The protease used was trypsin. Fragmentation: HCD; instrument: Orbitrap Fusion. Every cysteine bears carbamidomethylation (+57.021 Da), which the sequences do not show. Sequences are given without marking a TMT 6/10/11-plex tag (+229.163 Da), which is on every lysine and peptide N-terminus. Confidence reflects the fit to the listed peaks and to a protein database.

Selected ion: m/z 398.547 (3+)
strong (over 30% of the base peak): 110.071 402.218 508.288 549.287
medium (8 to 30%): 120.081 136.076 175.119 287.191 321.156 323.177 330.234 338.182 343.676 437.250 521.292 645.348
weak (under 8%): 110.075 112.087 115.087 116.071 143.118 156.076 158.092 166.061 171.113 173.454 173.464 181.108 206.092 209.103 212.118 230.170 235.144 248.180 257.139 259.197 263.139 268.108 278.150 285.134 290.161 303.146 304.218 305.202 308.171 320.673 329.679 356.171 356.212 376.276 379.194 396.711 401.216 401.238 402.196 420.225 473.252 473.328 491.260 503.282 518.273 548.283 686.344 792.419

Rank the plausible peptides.
GN[+0.9840]FHAVYR (99%)

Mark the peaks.
175.119 (y(1)), 338.182 (y(2)), 437.250 (y(3)), 508.288 (y(4)), 645.348 (y(5)), 323.177 (y(5)^2+), 792.419 (y(6)), 396.711 (y(6)^2+), 287.191 (b(1)), 402.218 (b(2)), 549.287 (b(3)), 686.344 (b(4)), 343.676 (b(4)^2+), 379.194 (b(5)^2+), 158.092 (y(1)-NH3), 321.156 (y(2)-NH3), 420.225 (y(3)-NH3), 491.260 (y(4)-NH3), 259.197 (a(1)), 521.292 (a(3)), 143.118 (int(AV-CO)), 171.113 (int(AV)), 181.108 (int(HA-CO)), 209.103 (int(HA)), 235.144 (int(VY-CO)), 257.139 (int(FH-CO)), 263.139 (int(VY)), 285.134 (int(FH)), 308.171 (int(HAV)), 356.171 (int(FHA)), 110.071 (immonium H), 112.087 (immonium R-NH3), 120.081 (immonium F), 136.076 (immonium Y), 230.170 (tag ion)

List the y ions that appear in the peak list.
y1, y2, y3, y4, y5 and y6.